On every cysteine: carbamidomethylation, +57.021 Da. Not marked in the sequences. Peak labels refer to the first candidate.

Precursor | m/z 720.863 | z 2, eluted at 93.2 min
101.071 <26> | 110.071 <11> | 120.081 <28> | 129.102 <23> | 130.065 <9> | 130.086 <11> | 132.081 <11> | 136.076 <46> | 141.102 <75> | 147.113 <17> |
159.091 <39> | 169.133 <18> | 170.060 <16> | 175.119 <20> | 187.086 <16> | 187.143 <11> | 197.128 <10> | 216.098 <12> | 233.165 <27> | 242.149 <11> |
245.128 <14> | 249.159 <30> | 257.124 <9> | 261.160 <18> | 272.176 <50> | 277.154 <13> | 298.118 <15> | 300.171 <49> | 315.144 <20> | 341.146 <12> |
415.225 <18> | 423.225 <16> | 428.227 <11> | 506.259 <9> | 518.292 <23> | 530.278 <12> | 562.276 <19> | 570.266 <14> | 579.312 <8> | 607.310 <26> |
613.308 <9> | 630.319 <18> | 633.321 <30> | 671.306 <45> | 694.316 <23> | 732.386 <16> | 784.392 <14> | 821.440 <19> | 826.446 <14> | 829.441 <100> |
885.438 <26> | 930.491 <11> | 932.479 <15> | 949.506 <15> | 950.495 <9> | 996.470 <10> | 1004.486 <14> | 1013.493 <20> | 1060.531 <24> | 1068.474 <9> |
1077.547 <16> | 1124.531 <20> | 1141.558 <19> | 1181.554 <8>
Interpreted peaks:
147.113,y1
423.225,y3
570.266,y4
671.306,y5
784.392,y6
885.438,y7
1013.493,y8
1141.558,y9
300.171,b2
428.227,b3
129.102,y1-H2O
130.086,y1-NH3
506.259,y4-CH4SO
607.310,y5-CH4SO
821.440,y7-CH4SO
996.470,y8-NH3
1124.531,y9-NH3
562.276,y9-H2O 2+
272.176,a2
101.071,Q immonium
120.081,F immonium
159.091,W immonium
Likeliest peptide: IWQQTITM(+15.99)FEK 99%
PTMs: oxidation on M8 | Intensity explained: 38% | Bond coverage: 8 of 10 | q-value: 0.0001 | Residues whose order the peaks leave open: I1-W2, F9-E10

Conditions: The sample was sourced from Dreissena rostriformis bugensis. Sample details: material: digestive gland. The proteins underwent trypsin digestion. MS used: Q Exactive HF-X.